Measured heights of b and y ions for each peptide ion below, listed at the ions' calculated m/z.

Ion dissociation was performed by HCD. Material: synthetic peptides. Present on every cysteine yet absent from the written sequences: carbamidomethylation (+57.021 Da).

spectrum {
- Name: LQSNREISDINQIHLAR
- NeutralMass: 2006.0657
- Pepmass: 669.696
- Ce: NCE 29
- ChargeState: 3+
Product m/z, INTENSITY, ion
175.119, 29.5, y1
242.150, 27.3, b2
246.156, 15.9, y2
248.653, 20.5, y4(2+)
305.195, 6.8, y5(2+)
329.182, 4.5, b3
359.240, 29.5, y3
369.224, 4.5, y6(2+)
421.230, 4.5, b7(2+)
426.246, 15.9, y7(2+)
482.788, 27.3, y8(2+)
496.299, 100.0, y4
522.259, 43.2, b9(2+)
540.301, 4.5, y9(2+)
578.801, 9.1, b10(2+)
583.817, 4.5, y10(2+)
599.326, 6.8, b5
609.383, 52.3, y5
635.823, 13.6, b11(2+)
699.852, 20.5, b12(2+)
728.369, 9.1, b6
737.442, 29.5, y6
756.394, 6.8, b13(2+)
824.924, 15.9, b14(2+)
841.453, 11.4, b7
851.485, 59.1, y7
881.466, 6.8, b15(2+)
883.469, 52.3, y15(2+)
916.984, 4.5, b16(2+)
928.485, 9.1, b8
947.498, 13.6, y16(2+)
964.569, 9.1, y8
1043.512, 77.3, b9
1079.596, 4.5, y9
1156.596, 15.9, b10
1166.628, 4.5, y10
1270.639, 13.6, b11
1398.697, 6.8, b12
}

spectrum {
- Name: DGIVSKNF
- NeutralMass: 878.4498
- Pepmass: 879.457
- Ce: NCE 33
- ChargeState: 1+
Product m/z, INTENSITY, ion
166.086, 5.0, y1
173.056, 2.0, b2
280.129, 20.0, y2
286.140, 100.0, b3
385.208, 26.0, b4
408.224, 34.0, y3
472.240, 17.0, b5
495.256, 41.0, y4
594.325, 13.0, y5
600.335, 7.0, b6
707.409, 2.0, y6
714.378, 25.0, b7
764.430, 8.0, y7
}

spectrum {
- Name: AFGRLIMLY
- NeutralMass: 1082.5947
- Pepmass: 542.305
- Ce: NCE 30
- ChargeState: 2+
Product m/z, INTENSITY, ion
182.081, 61.0, y1
219.113, 3.0, b2
295.165, 28.0, y2
329.705, 3.0, b6(2+)
395.226, 7.0, b7(2+)
426.206, 2.0, y3
432.235, 4.0, b4
545.319, 5.0, b5
658.404, 38.0, b6
789.444, 100.0, b7
865.496, 17.0, y7
902.528, 53.0, b8
1012.565, 2.0, y8
}

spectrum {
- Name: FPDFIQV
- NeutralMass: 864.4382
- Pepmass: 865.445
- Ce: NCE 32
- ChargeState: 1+
Product m/z, INTENSITY, ion
245.128, 7.0, b2
246.145, 9.0, y2
359.229, 3.0, y3
360.155, 100.0, b3
507.224, 54.0, b4
620.308, 28.0, b5
718.377, 6.0, y6
748.366, 13.0, b6
}

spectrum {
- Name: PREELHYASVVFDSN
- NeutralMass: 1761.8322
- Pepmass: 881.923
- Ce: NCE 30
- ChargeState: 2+
Product m/z, INTENSITY, ion
133.061, 16.4, y1
220.093, 27.4, y2
254.161, 2.7, b2
335.120, 15.1, y3
463.230, 24.7, b7(2+)
482.188, 28.8, y4
498.749, 57.5, b8(2+)
512.246, 16.4, b4
542.265, 100.0, b9(2+)
581.257, 15.1, y5
591.799, 61.6, b10(2+)
625.330, 19.2, b5
641.333, 82.2, b11(2+)
680.325, 5.5, y6
714.867, 26.0, b12(2+)
762.389, 45.2, b6
772.381, 74.0, b13(2+)
815.897, 21.9, b14(2+)
838.394, 5.5, y8
925.453, 24.7, b7
996.490, 23.3, b8
1001.457, 4.1, y9
1083.522, 11.0, b9
1138.516, 5.5, y10
1182.590, 35.6, b10
1281.659, 38.4, b11
1428.727, 8.2, b12
1543.754, 5.5, b13
}